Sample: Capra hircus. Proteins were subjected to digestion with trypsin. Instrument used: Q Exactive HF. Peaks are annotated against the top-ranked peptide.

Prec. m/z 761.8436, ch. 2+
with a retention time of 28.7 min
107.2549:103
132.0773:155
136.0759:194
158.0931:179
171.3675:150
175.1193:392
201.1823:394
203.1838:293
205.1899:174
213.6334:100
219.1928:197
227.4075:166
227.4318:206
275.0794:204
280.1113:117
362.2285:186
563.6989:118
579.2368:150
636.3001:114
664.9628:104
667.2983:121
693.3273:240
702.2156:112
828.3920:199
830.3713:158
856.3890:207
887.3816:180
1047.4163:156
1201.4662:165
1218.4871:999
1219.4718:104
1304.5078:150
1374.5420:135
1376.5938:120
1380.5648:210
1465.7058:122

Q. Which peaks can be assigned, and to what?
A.
mz,ion
175.1193,y1 +R
667.2983,y5
830.3713,y6 +Y
887.3816,y7 +G
1047.4163,y8 +C[Carbamidomethyl]
362.2285,b1 +[iTRAQ8plex]-G
636.3001,b3 +NC[Carbamidomethyl]
693.3273,b4 +G
856.3890,b5 +Y
158.0931,y1-NH3
579.2368,y4-NH3
828.3920,a5
136.0759,immonium Y

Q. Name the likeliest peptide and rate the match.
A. [iTRAQ8plex]-GNC[Carbamidomethyl]GYANC[Carbamidomethyl]FR
Confidence: near certain